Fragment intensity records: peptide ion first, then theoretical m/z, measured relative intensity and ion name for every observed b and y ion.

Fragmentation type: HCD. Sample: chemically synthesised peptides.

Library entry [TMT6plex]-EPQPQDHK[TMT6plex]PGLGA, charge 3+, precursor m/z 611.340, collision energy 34
[
147.076=40 (y2)
260.160=70 (y3)
317.182=50 (y4)
359.213=470 (b1)
414.235=999 (y5)
454.779=120 (y7(2+))
456.266=90 (b2)
512.293=30 (y8(2+))
531.264=220 (b7(2+))
576.322=30 (y9(2+))
584.324=879 (b3)
624.849=200 (y10(2+))
709.893=929 (b8(2+))
737.404=130 (y12(2+))
771.493=280 (y6)
809.435=70 (b5)
908.552=80 (y7)
924.462=360 (b6)
1023.578=80 (y8)
1061.521=70 (b7)
1248.690=60 (y10)
]

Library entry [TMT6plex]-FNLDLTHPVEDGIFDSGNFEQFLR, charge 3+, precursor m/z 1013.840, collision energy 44
[
175.119=160 (y1)
288.203=30 (y2)
377.239=150 (b1)
435.271=30 (y3)
491.282=250 (b2)
535.795=20 (b7(2+))
563.330=90 (y4)
584.322=10 (b8(2+))
604.366=130 (b3)
692.373=30 (y5)
719.393=999 (b4)
832.477=240 (b5)
839.441=20 (y6)
933.524=210 (b6)
1010.505=30 (y8)
1070.583=20 (b7)
1097.537=210 (y9)
1212.564=40 (y10)
1359.633=50 (y11)
1529.738=50 (y13)
]

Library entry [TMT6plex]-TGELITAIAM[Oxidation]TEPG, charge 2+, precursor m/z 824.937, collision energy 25
[
173.092=999 (y2)
517.282=30 (b3)
630.366=30 (b4)
743.450=170 (b5)
844.498=120 (b6)
915.535=220 (b7)
1028.619=509 (b8)
1099.656=230 (b9)
1246.691=100 (b10)
1347.739=40 (b11)
1476.782=320 (b12)
]

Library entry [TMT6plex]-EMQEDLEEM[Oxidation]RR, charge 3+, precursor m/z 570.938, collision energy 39
[
166.114=130 (y2(2+))
175.119=652 (y1)
239.631=239 (y3(2+))
304.153=152 (y4(2+))
331.220=152 (y2)
359.213=478 (b1)
368.674=22 (y5(2+))
425.216=695 (y6(2+))
482.729=65 (y7(2+))
490.253=673 (b2)
618.312=478 (b3)
676.800=22 (y10(2+))
736.341=43 (y5)
747.354=304 (b4)
768.847=22 (b10(2+))
862.381=999 (b5)
975.465=65 (b6)
1104.508=87 (b7)
1233.551=43 (b8)
]

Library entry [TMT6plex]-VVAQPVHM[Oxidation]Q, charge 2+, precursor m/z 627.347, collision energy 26
[
147.076=20 (y1)
294.112=300 (y2)
329.239=130 (b1)
428.307=100 (b2)
431.171=490 (y3)
480.795=799 (b7(2+))
499.344=140 (b3)
554.313=629 (b8(2+))
724.456=80 (b5)
755.350=10 (y6)
823.524=999 (b6)
826.388=30 (y7)
925.456=60 (y8)
960.583=270 (b7)
]

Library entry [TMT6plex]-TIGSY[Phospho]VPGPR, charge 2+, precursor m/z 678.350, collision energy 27
[
175.119=260 (y1)
272.172=899 (y2)
329.193=110 (y3)
331.218=869 (b1)
426.246=689 (y4)
444.302=999 (b2)
501.323=200 (b3)
525.314=70 (y5)
588.355=80 (b4)
768.344=50 (y6)
831.385=150 (b5)
855.376=110 (y7)
912.398=769 (y8)
930.453=689 (b6)
1025.482=370 (y9)
1027.506=90 (b7)
1084.528=340 (b8)
]

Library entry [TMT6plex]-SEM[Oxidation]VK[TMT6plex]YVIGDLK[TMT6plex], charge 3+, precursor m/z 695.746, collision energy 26
[
489.360=749 (y2)
656.373=999 (b7(2+))
661.408=500 (y4)
712.915=749 (b8(2+))
774.492=500 (y5)
798.939=999 (b10(2+))
]

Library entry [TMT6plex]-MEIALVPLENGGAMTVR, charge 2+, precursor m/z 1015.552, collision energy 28
[
175.119=80 (y1)
274.187=10 (y2)
361.211=140 (b1)
375.235=10 (y3)
490.253=300 (b2)
572.793=10 (y11(2+))
603.337=290 (b3)
674.374=330 (b4)
691.356=30 (y7)
787.459=529 (b5)
805.398=100 (y8)
886.527=999 (b6)
934.441=20 (y9)
983.580=10 (b7)
1047.525=20 (y10)
1096.664=10 (b8)
1144.578=959 (y11)
1225.706=30 (b9)
1243.646=200 (y12)
1356.730=110 (y13)
1427.767=150 (y14)
1540.852=50 (y15)
1669.894=40 (y16)
]

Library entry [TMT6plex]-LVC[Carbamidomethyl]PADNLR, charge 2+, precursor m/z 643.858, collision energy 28
[
175.119=529 (y1)
288.203=90 (y2)
343.254=699 (b1)
402.246=999 (y3)
442.323=470 (b2)
517.273=50 (y4)
588.310=20 (y5)
602.353=629 (b3)
685.363=310 (y6)
699.406=10 (b4)
770.443=120 (b5)
845.393=330 (y7)
885.470=519 (b6)
944.462=440 (y8)
999.513=230 (b7)
]

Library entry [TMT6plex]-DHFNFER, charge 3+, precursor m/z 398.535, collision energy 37
[
175.119=300 (y1)
226.119=20 (y3(2+))
241.632=120 (b2(2+))
304.162=70 (y2)
345.197=999 (b1)
372.187=30 (b4(2+))
451.230=170 (y3)
482.256=619 (b2)
565.273=330 (y4)
629.324=30 (b3)
712.341=130 (y5)
]

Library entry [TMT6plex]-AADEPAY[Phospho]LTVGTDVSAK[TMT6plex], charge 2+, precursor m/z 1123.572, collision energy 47
[
301.207=410 (b1)
372.244=210 (b2)
376.276=220 (y1)
447.313=100 (y2)
487.271=999 (b3)
534.345=130 (y3)
616.314=250 (b4)
633.413=90 (y4)
713.367=70 (b5)
748.440=10 (y5)
784.404=120 (b6)
906.509=20 (y7)
1027.433=30 (b7)
]